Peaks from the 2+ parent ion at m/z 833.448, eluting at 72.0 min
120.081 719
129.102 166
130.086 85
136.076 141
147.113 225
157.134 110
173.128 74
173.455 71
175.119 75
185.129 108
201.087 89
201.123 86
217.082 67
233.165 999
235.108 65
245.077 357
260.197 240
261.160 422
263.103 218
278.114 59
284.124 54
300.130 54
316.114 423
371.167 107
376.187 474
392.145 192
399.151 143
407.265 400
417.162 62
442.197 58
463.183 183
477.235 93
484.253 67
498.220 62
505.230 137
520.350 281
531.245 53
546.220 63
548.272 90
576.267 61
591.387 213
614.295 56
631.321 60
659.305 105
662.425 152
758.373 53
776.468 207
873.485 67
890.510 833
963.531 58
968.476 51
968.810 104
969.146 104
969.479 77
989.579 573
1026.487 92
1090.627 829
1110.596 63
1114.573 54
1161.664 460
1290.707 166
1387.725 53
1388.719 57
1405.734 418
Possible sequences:
1. LFDEATVNNAALFLK (confidence 99%)
Mods: none
Chemical formula: C77H120N18O23
Intensity explained: 87%
Backbone bonds with an ion: 13 of 14
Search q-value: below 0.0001
Protein match: Signal transduction histidine-protein kinase (SMUL_2736, A0AA86AQQ3)
Position in protein: 138-152
Precursor neutral mass: 1664.881 Da
Order not shown by the fragments: L1-F2
Ions assigned: a2 (233.165), y8 (890.510), y10 (1090.627), imm(F) (120.081), y9 (989.579), b3 (376.187), y11 (1161.664), internal DEA (316.114), b2 (261.160), y13 (1405.734), y3 (407.265), internal DE (245.077), y4 (520.350), y2 (260.197), y1 (147.113), internal FD (263.103), y5 (591.387), y7 (776.468), internal FDE (392.145), internal FDEA (463.183), y1-H2O (129.102), y12 (1290.707), y6 (662.425), b4 (505.230), internal AL-CO (157.134), internal AL (185.129), internal NNAA (371.167), b6-H2O (659.305), a4 (477.235), a5 (548.272), internal EA (201.087), internal TV (201.123), y1-NH3 (130.086), internal TV-CO (173.128), y8-NH3 (873.485), internal DE-CO (217.082), internal FD-CO (235.108), internal DEAT (417.162), b5 (576.267), y13-NH3 (1388.719), internal NNA (300.130), y13-H2O (1387.725), b7-H2O (758.373)

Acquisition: Species listed for the study: Sulfurospirillum multivorans and Sulfurospirillum cavolei NBRC 109482. The sample: material: cells; extract: crude extract, short SDS gel cleanup. Enzymatic digestion was performed using trypsin. The fragmentation method was HCD, and the measurements were made on Orbitrap Fusion.